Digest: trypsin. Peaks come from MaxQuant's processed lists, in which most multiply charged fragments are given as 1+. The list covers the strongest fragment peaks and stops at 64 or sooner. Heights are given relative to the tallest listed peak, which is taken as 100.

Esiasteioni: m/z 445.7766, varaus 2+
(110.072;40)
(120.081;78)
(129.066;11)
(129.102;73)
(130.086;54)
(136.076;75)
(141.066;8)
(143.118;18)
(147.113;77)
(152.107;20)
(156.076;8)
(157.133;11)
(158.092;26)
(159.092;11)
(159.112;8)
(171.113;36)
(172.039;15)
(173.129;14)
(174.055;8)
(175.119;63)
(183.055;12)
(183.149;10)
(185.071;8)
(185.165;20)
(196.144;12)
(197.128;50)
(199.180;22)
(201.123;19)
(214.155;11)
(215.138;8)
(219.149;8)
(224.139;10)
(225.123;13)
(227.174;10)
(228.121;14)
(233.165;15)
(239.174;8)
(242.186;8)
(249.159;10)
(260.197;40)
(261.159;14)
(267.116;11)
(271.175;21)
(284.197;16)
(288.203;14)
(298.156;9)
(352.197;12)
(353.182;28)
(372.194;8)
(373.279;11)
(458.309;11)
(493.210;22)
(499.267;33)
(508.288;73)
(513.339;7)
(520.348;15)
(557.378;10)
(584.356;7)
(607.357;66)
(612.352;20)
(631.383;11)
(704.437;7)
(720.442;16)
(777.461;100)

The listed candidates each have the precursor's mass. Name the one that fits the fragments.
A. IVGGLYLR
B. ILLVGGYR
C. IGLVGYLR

The answer is C, IGLVGYLR. Count the b and y ions that match: 3 for A, 3 for B and 8 for C.

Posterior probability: 0.99
Assignments: y7 777.46; Y immonium 136.08; y4 508.29; y5 607.36; y1 175.12; b2 171.11; y1-NH3 158.09; y2-NH3 271.18; a2 143.12; y6 720.44; b3 284.20; y2 288.20